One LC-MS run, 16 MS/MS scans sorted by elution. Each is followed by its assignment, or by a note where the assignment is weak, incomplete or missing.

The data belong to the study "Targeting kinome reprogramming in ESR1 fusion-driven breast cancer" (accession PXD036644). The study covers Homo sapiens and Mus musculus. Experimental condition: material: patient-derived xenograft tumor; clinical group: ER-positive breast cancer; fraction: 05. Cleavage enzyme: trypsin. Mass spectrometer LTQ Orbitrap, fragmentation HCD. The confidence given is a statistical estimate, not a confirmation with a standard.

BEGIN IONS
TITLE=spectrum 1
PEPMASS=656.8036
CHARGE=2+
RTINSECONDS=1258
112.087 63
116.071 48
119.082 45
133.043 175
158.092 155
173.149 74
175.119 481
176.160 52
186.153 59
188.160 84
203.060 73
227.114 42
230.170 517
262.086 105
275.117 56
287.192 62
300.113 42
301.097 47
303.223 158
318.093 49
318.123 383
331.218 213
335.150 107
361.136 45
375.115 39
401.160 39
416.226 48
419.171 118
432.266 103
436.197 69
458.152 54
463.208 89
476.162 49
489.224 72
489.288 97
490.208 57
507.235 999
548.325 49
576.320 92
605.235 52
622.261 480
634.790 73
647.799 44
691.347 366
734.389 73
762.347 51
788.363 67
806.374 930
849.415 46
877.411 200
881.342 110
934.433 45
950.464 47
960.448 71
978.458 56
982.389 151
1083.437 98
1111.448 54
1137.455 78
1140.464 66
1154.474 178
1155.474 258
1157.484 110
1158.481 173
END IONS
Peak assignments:
y1 +R: 175.119
y2 +C(+57.02): 335.150
y3 +T: 436.197
y4 +A: 507.235
y5 +D: 622.261
y8 +GSD: 881.342
y9 +T: 982.389
b1 +(+229.16)-T: 331.218
b2 +T: 432.266
b3 +G: 489.288
b4 +S: 576.320
b5 +D: 691.347
b6 +D: 806.374
b7 +A: 877.411
b8 +T: 978.458
y1-17: 158.092
y2-17: 318.123
y3-17: 419.171
y4-18: 489.224
y4-17: 490.208
y5-17: 605.235
b6-18: 788.363
b8-18: 960.448
a1: 303.223
a4: 548.325
a7: 849.415
a8: 950.464
prec-18^2+: 647.799
int. TC(+57.02): 262.086
int. SDD: 318.093
int. TGSD: 361.136
int. GSDD: 375.115
immonium R-17: 112.087
immonium C(cam): 133.043
cleaved tag: 230.170
Likeliest peptide: (+229.16)-TTGSDDATC(+57.02)R
Confidence in the match: 99%
Theoretical neutral mass: 1311.5928 Da | Precursor error: -0.1 ppm

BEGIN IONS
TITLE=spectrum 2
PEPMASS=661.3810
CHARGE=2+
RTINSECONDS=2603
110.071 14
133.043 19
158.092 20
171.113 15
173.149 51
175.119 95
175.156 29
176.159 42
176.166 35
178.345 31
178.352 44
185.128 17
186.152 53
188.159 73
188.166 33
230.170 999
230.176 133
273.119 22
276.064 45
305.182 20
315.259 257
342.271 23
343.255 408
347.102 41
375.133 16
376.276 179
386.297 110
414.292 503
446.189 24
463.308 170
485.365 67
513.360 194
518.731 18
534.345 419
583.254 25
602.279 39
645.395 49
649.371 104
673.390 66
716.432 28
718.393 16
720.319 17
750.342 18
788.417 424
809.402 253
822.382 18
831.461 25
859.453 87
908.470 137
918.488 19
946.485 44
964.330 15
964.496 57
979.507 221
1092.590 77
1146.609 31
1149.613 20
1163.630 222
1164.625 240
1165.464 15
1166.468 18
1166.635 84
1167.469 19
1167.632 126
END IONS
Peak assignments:
y1 +K(+229.16): 376.276
y2 +S: 463.308
y3 +A: 534.345
y4 +D: 649.371
y5 +C(+57.02): 809.402
y6 +V: 908.470
y7 +A: 979.507
b1 +(+229.16)-L: 343.255
b2 +A: 414.292
b3 +V: 513.360
b4 +C(+57.02): 673.390
b5 +D: 788.417
b6 +A: 859.453
b7 +S: 946.485
a1: 315.259
a2: 386.297
a3: 485.365
a4: 645.395
a6: 831.461
a7: 918.488
int. AV: 171.113
int. C(+57.02)D: 276.064
int. C(+57.02)DA: 347.102
int. VC(+57.02)D: 375.133
immonium C(cam): 133.043
cleaved tag: 230.170
Likeliest peptide: (+229.16)-LAVC(+57.02)DASK(+229.16)
Confidence in the match: 99%
Theoretical neutral mass: 1320.7477 Da | Precursor error: -0.2 ppm

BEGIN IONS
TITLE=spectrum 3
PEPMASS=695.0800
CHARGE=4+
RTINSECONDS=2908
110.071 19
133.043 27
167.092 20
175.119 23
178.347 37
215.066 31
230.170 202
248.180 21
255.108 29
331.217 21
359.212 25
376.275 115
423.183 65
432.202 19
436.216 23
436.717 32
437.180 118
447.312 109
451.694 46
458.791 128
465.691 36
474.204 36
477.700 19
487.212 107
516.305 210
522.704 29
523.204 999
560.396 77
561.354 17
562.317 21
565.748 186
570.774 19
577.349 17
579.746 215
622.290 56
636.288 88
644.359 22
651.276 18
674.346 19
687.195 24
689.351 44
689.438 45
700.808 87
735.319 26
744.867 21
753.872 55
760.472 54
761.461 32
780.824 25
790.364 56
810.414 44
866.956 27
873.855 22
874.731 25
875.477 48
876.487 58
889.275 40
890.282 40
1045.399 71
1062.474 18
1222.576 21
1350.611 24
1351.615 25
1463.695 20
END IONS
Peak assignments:
y1 +K(+229.16): 376.275
y2 +A: 447.312
y3 +L: 560.396
y4 +E: 689.438
y5 +A: 760.472
y6^2+ +R: 458.791
y7^2+ +D: 516.305
y10^2+ +C(+57.02)AD: 689.351
y11^2+ +E: 753.872
y12^2+ +L: 810.414
y13^2+ +L: 866.956
b1 +(+229.16)-E: 359.212
b4^2+ +C(+57.02)C(+57.02)H(+57.02): 437.180
b5^2+ +G: 465.691
b6 +D: 1045.399
b6^2+: 523.204
b7^2+ +L: 579.746
b8^2+ +L: 636.288
b9^2+ +E: 700.808
b10^2+ +C(+57.02): 780.824
b12^2+ +AD: 873.855
y11-18^2+: 744.867
a1: 331.217
a3: 651.276
int. LEC(+57.02)A: 474.204
immonium H: 110.071
immonium C(cam): 133.043
cleaved tag: 230.170
Likeliest peptide: (+229.16)-EC(+57.02)C(+57.02)H(+57.02)GDLLEC(+57.02)ADDRAELAK(+229.16)
Confidence in the match: 90%
Theoretical neutral mass: 2776.2984 Da | Precursor error: -2.7 ppm

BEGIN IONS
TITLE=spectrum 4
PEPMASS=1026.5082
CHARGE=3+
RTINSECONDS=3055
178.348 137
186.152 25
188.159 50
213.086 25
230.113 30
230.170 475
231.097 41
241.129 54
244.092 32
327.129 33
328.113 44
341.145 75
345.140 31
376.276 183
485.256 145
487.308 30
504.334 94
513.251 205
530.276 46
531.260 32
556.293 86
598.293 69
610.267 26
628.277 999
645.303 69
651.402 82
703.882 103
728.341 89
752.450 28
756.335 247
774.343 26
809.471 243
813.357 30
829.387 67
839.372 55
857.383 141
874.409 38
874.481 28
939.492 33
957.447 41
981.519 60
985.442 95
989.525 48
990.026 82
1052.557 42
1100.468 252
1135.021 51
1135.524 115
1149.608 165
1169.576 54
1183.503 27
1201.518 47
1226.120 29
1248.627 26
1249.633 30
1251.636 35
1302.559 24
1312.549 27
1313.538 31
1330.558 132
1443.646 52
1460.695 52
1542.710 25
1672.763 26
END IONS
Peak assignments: none
Likeliest peptide: no peptide assigned

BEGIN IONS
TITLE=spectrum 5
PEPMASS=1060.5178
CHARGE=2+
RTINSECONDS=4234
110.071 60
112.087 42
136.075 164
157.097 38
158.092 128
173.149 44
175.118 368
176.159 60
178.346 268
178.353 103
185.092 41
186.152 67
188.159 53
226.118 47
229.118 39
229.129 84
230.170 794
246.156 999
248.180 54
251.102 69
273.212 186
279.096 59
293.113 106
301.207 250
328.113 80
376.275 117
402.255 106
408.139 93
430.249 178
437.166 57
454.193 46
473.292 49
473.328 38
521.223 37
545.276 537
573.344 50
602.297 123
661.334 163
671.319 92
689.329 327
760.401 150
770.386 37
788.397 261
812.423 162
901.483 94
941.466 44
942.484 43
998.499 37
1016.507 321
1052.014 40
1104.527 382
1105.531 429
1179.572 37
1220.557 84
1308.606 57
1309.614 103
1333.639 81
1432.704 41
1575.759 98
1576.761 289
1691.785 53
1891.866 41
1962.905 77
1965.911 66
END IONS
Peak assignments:
y1 +R: 175.118
y2 +A: 246.156
y7: 812.423
y8 +E: 941.466
y9 +Y: 1104.527
y14: 1575.759
b1 +(+229.16)-A: 301.207
b2 +E: 430.249
b3 +D: 545.276
b4 +G: 602.297
b5 +S: 689.329
b6 +V: 788.397
b7 +I: 901.483
b8 +D: 1016.507
b9 +Y: 1179.572
b10 +E: 1308.606
y1-17: 158.092
y2-17: 229.129
b5-18: 671.319
b6-18: 770.386
b8-18: 998.499
a1: 273.212
a2: 402.255
a5: 661.334
a6: 760.401
prec-17^2+: 1052.014
int. ID: 229.118
int. DY-28: 251.102
int. DY: 279.096
int. YE: 293.113
int. DYE: 408.139
int. ID(-18.01)QD: 454.193
int. IDYE: 521.223
immonium R-17: 112.087
immonium Y: 136.075
cleaved tag: 230.170
y9 isotope: 1105.531
Likeliest peptide: (+229.16)-AEDGSVIDYELID(-18.01)QDAR
Confidence in the match: 45%
Close rivals: (+229.16)-AEDGSVIDYELIDQD(-18.01)AR (45%)
The peaks do not settle the modification site.

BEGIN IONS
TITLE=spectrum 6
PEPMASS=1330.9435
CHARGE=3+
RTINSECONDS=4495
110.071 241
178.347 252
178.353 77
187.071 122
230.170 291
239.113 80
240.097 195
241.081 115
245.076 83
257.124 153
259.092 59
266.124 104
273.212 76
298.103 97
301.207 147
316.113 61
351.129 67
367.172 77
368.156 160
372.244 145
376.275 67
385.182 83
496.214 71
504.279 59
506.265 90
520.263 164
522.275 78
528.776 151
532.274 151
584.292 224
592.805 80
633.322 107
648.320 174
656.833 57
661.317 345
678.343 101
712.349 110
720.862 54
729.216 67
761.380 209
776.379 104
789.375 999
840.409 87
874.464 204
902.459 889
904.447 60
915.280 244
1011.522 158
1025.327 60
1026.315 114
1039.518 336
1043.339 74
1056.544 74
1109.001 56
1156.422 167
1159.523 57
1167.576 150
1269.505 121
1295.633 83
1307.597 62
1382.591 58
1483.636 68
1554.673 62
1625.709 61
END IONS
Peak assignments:
y6: 729.216
y8 +GE: 915.280
y9 +Q: 1043.339
y10 +L: 1156.422
y11 +L: 1269.505
y12 +L: 1382.591
y13 +T: 1483.636
y14 +A: 1554.673
y15 +A: 1625.709
b1 +(+229.16)-A: 301.207
b2 +A: 372.244
b3 +C(+57.02): 532.274
b4 +E: 661.317
b5 +Q: 789.375
b6 +L: 902.459
b7 +H: 1039.518
b7^2+: 520.263
b8 +Q: 1167.576
b8^2+: 584.292
b9 +Q: 1295.633
b9^2+: 648.320
b10^2+ +Q: 712.349
b11^2+ +Q: 776.379
b12^2+ +Q: 840.409
y2-18: 245.076
y9-18: 1025.327
y9-17: 1026.315
a1: 273.212
a3: 504.279
a4: 633.322
a5: 761.380
a6: 874.464
a7: 1011.522
int. GE: 187.071
int. EE-18: 241.081
int. QQ: 257.124
int. EE: 259.092
int. HQ: 266.124
int. GEE-18: 298.103
int. GEE: 316.113
int. QQQ: 385.182
immonium H: 110.071
cleaved tag: 230.170
Likeliest peptide: (+229.16)-AAC(+57.02)EQLHQQQQQQQEETAAATLLLQGEEEGEED and a sodium ion in place of a proton (+21.982 Da), position not fixed by the fragments
Confidence in the match: 90%

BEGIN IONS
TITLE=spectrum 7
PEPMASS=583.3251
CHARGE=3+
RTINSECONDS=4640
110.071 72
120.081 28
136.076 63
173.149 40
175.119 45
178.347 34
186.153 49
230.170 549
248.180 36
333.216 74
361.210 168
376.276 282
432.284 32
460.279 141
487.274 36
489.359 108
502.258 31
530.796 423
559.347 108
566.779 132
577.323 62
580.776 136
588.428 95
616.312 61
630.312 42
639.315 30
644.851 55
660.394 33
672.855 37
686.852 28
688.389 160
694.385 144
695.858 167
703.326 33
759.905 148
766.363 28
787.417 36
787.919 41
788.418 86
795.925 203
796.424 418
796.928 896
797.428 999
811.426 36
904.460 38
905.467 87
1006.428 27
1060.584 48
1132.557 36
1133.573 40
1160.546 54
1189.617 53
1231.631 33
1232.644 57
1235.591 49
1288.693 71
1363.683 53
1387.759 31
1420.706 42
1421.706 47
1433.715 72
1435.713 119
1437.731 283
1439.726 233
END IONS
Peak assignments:
y1 +K(+229.16): 376.276
y2 +I: 489.359
y3 +V: 588.428
y6^2+ +AYE(+21.98): 487.274
y7 +S: 1060.584
y7^2+: 530.796
y8 +E: 1189.617
y9 +V: 1288.693
y9^2+: 644.851
y10 +V: 1387.759
y10^2+: 694.385
b1 +(+229.16)-M: 361.210
b2 +V: 460.279
b3 +V: 559.347
b4 +E: 688.389
b8: 1160.546
a1: 333.216
a2: 432.284
a4: 660.394
a8: 1132.557
prec-18^3+: 577.323
immonium Y: 136.076
cleaved tag: 230.170
Likeliest peptide: (+229.16)-MVVESAYEVIK(+229.16) and a sodium ion in place of a proton (+21.982 Da), position not fixed by the fragments
Confidence in the match: 90%

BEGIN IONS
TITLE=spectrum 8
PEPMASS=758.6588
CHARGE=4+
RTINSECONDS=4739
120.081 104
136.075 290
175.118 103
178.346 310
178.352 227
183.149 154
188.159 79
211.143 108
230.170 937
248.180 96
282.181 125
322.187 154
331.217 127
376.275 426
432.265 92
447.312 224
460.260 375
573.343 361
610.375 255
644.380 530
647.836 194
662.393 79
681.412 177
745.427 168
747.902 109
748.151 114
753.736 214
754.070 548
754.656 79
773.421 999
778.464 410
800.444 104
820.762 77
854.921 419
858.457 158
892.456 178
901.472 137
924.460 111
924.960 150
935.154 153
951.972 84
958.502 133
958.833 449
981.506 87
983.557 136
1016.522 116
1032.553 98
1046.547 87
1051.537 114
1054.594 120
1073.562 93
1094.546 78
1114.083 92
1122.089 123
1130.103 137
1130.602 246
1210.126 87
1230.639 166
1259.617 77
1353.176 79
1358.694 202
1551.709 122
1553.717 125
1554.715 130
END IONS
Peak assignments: none
Likeliest peptide: unidentified

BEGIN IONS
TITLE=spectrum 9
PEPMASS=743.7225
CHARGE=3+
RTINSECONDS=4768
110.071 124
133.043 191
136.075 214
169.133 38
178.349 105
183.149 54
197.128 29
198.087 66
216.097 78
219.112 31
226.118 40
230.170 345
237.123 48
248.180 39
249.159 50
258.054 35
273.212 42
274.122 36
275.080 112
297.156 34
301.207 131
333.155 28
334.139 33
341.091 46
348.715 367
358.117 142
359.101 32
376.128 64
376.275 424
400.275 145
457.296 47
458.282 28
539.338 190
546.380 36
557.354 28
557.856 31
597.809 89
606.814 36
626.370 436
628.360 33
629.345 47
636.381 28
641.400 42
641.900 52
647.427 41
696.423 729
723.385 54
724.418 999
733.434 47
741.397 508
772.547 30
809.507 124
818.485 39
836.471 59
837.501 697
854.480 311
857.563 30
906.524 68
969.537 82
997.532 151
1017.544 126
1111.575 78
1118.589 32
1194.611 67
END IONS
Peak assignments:
y1 +K(+229.16): 376.275
y2 +Y: 539.338
y3 +S: 626.370
y4 +D: 741.397
y5 +I: 854.480
y6 +Y: 1017.544
y7 +T: 1118.589
b1 +(+229.16)-A: 301.207
b2 +V: 400.275
b3 +G: 457.296
b6 +D(-18.01)GI: 724.418
b7 +L: 837.501
b8 +C(+57.02): 997.532
b9 +N: 1111.575
y4-18: 723.385
y5-18: 836.471
b10-18: 1194.611
a1: 273.212
a6: 696.423
a7: 809.507
a8: 969.537
int. NT-18: 198.087
int. NT: 216.097
int. LC(+57.02): 274.122
int. C(+57.02)N: 275.080
int. C(+57.02)NT-18: 358.117
int. C(+57.02)NT: 376.128
immonium C(cam): 133.043
immonium Y: 136.075
cleaved tag: 230.170
Likeliest peptide: (+229.16)-AVGD(-18.01)GILC(+57.02)NTYIDSYK(+229.16)
Confidence in the match: 45%

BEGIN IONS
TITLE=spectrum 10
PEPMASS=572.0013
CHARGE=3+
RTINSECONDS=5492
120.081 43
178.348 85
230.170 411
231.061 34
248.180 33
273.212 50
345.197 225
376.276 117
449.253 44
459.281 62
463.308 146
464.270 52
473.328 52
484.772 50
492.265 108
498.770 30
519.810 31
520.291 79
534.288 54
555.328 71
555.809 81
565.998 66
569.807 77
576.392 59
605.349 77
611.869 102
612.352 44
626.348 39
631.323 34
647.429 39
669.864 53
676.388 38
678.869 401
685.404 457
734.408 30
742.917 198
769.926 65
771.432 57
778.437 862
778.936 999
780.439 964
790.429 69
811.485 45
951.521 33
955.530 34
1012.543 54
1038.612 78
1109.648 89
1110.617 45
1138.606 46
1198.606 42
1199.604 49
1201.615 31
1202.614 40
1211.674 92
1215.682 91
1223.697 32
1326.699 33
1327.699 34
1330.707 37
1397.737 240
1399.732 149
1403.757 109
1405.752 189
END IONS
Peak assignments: none
Likeliest peptide: unidentified

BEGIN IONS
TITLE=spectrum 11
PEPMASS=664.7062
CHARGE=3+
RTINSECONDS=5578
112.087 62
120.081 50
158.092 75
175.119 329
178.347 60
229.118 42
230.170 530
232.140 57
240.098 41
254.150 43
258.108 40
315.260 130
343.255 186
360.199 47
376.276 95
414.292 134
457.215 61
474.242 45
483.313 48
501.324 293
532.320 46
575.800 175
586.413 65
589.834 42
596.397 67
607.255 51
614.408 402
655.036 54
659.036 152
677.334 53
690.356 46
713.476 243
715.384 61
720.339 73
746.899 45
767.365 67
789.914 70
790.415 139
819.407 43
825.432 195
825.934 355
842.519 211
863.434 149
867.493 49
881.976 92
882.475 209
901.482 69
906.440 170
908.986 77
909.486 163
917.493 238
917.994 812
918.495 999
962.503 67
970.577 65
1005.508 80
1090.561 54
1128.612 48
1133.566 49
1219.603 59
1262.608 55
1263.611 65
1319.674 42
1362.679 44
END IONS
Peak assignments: none
Likeliest peptide: unidentified

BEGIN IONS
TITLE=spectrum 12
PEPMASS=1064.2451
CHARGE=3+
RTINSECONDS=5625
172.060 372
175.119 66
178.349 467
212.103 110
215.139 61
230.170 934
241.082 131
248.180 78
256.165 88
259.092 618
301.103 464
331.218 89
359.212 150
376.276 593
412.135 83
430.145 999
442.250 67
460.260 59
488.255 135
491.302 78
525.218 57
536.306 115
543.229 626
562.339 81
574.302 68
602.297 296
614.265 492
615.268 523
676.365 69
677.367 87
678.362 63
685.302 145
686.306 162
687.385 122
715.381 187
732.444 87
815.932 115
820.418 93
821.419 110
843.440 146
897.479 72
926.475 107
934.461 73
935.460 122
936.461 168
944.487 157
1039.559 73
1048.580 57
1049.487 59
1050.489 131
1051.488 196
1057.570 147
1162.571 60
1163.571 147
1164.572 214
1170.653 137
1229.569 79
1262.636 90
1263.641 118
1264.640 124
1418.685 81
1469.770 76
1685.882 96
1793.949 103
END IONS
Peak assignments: none
Likeliest peptide: no confident match

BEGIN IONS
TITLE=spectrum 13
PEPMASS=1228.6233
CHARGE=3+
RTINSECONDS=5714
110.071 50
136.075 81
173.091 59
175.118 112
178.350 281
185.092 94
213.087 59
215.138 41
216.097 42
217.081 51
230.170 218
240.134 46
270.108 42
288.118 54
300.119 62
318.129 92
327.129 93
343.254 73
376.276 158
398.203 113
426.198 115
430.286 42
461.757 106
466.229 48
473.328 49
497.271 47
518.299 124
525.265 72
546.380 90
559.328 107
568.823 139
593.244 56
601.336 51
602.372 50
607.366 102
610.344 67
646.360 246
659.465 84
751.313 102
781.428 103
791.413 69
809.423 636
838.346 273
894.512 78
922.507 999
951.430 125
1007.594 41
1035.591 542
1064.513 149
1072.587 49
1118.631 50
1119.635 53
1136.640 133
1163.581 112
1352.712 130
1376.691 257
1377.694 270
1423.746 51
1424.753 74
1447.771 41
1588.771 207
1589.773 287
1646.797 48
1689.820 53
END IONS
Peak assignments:
y1 +R: 175.118
y5: 593.244
y7 +GT: 751.313
y8 +S: 838.346
y9 +I: 951.430
y10 +L: 1064.513
y11 +V: 1163.581
y14 +GGV: 1376.691
y16 +PD: 1588.771
y17 +T: 1689.820
b1 +(+229.16)-L: 343.254
b2 +S: 430.286
b3 +E: 559.328
b4 +S: 646.360
b5 +Y: 809.423
b6 +L: 922.507
b7 +I: 1035.591
b8 +T: 1136.640
b10 +TD: 1352.712
b11 +A: 1423.746
y5-18^2+: 288.118
b5-18: 791.413
b8-18: 1118.631
a5: 781.428
a6: 894.512
a7: 1007.594
int. AT: 173.091
int. PD-28: 185.092
int. PD: 213.087
int. IT: 215.138
int. AGS: 216.097
int. SE: 217.081
int. PDG: 270.108
int. TTD-18: 300.119
int. TTD: 318.129
int. PDGG: 327.129
int. PDGGV: 426.198
int. PDGGVV: 525.265
immonium Y: 136.075
cleaved tag: 230.170
b8-18 isotope: 1119.635
y14 isotope: 1377.694
b11 isotope: 1424.753
y16 isotope: 1589.773
Likeliest peptide: (+229.16)-LSESYLITTDAAGSIATATPDGGVVLISGTGSNC(+57.02)R
Confidence in the match: 99%
Theoretical neutral mass: 3682.8563 Da | Precursor error: -2.2 ppm

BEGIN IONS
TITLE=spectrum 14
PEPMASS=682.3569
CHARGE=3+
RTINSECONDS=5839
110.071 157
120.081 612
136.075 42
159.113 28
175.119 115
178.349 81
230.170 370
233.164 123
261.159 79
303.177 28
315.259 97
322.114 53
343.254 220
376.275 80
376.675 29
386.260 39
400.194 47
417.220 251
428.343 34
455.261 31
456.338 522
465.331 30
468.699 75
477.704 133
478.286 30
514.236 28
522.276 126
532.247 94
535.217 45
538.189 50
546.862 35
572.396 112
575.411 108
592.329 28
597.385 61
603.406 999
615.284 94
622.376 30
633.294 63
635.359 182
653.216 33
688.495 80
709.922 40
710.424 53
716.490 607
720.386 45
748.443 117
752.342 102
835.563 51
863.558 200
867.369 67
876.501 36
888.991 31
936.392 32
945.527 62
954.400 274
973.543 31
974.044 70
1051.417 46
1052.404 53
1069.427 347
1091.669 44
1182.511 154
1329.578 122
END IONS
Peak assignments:
y1 +R: 175.119
y2 +Q: 303.177
y3 +N: 417.220
y4 +D: 532.247
y5 +T(-18.01): 615.284
y6 +H: 752.342
y6^2+: 376.675
y7 +D: 867.369
y8 +S: 954.400
y8^2+: 477.704
y9 +D: 1069.427
y9^2+: 535.217
y10 +I: 1182.511
y11 +F: 1329.578
b1 +(+229.16)-I: 343.254
b2 +L: 456.338
b3 +F: 603.406
b4 +I: 716.490
b5 +F: 863.558
b7 +ID: 1091.669
y3-17: 400.194
y4-18: 514.236
y8-18: 936.392
y8-18^2+: 468.699
y9-18: 1051.417
y9-17: 1052.404
a1: 315.259
a2: 428.343
a3: 575.411
a4: 688.495
a5: 835.563
int. LF-28: 233.164
int. LF: 261.159
immonium H: 110.071
immonium F: 120.081
cleaved tag: 230.170
Likeliest peptide: (+229.16)-ILFIFIDSDHT(-18.01)DNQR
Confidence in the match: 45%
Close rivals: (+229.16)-ILFIFIDSDHTD(-18.01)NQR (25%); (+229.16)-ILFIFIDSD(-18.01)HTDNQR (15%)
The peaks do not settle the modification site.

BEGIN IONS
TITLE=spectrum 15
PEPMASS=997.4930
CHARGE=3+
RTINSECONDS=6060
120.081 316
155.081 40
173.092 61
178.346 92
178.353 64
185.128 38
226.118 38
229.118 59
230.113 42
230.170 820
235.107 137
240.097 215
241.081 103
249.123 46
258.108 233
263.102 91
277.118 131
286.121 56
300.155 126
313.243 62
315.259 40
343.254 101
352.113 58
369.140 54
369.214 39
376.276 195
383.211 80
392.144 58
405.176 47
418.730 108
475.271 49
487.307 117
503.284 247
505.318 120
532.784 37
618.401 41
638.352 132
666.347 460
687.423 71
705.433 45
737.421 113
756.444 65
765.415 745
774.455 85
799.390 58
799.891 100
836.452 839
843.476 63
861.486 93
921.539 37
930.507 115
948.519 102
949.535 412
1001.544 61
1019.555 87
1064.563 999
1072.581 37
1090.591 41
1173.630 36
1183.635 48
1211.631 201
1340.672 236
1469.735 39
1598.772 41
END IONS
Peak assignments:
y1 +K(+229.16): 376.276
y2 +E: 505.318
y3 +L: 618.401
y4 +S: 705.433
y5 +S(-18.01): 774.455
y6 +S: 861.486
y7 +S: 948.519
y8 +A: 1019.555
y9 +A: 1090.591
b1 +(+229.16)-L: 343.254
b2 +C(+57.02): 503.284
b3 +Y: 666.347
b4 +V: 765.415
b5 +A: 836.452
b6 +L: 949.535
b7 +D: 1064.563
b8 +F: 1211.631
b9 +E: 1340.672
y2-18: 487.307
y4-18: 687.423
y5-18: 756.444
y6-18: 843.476
y7-18: 930.507
y8-18: 1001.544
y9-18: 1072.581
y10-18: 1173.630
a1: 315.259
a3: 638.352
a4: 737.421
a6: 921.539
a8: 1183.635
int. AT-18: 155.081
int. AT: 173.092
int. AL: 185.128
int. LD: 229.118
int. AAS: 230.113
int. DF-28: 235.107
int. EQ-18: 240.097
int. FE-28: 249.123
int. EQ: 258.108
int. DF: 263.102
int. FE: 277.118
int. ALD: 300.155
int. DFE: 392.144
int. FEQ: 405.176
immonium F: 120.081
cleaved tag: 230.170
Likeliest peptide: (+229.16)-LC(+57.02)YVALDFEQEMATAASSS(-18.01)SLEK(+229.16)
Confidence in the match: 70%
Close rivals: (+229.16)-LC(+57.02)YVALDFEQEMATAASSSS(-18.01)LEK(+229.16) (20%)
The peaks do not settle the modification site.

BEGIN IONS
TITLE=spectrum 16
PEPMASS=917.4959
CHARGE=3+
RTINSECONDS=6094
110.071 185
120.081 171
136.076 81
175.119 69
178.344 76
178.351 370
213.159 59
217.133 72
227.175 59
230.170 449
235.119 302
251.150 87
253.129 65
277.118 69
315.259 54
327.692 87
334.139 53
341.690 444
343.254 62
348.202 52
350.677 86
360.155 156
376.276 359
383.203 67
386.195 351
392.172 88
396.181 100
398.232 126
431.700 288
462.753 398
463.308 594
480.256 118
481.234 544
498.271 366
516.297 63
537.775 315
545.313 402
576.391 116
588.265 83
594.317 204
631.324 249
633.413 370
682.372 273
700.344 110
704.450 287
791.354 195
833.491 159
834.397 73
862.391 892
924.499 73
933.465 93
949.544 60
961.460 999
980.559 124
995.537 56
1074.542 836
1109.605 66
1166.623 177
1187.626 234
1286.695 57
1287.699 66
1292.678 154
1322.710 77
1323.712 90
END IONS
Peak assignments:
y1 +K(+229.16): 376.276
y2 +S: 463.308
y3 +I: 576.391
y4 +G: 633.413
y5 +A: 704.450
y6 +E: 833.491
y7 +F: 980.559
y8 +E: 1109.605
y9 +G: 1166.623
y11 +GV: 1322.710
b3 +(+229.16)-SQA: 516.297
b4 +D: 631.324
b5 +C(+57.02): 791.354
b6 +A: 862.391
b7 +V: 961.460
b8 +L: 1074.542
b9 +I: 1187.626
b10 +V: 1286.695
a6: 834.397
a7: 933.465
int. VL: 213.159
int. LI: 227.175
int. EF: 277.118
int. GEF: 334.139
immonium F: 120.081
cleaved tag: 230.170
b10 isotope: 1287.699
y11 isotope: 1323.712
Likeliest peptide: (+229.16)-SQADC(+57.02)AVLIVAAGVGEFEAGISK(+229.16)
Confidence in the match: 99%
Theoretical neutral mass: 2749.4726 Da | Precursor error: -2.4 ppm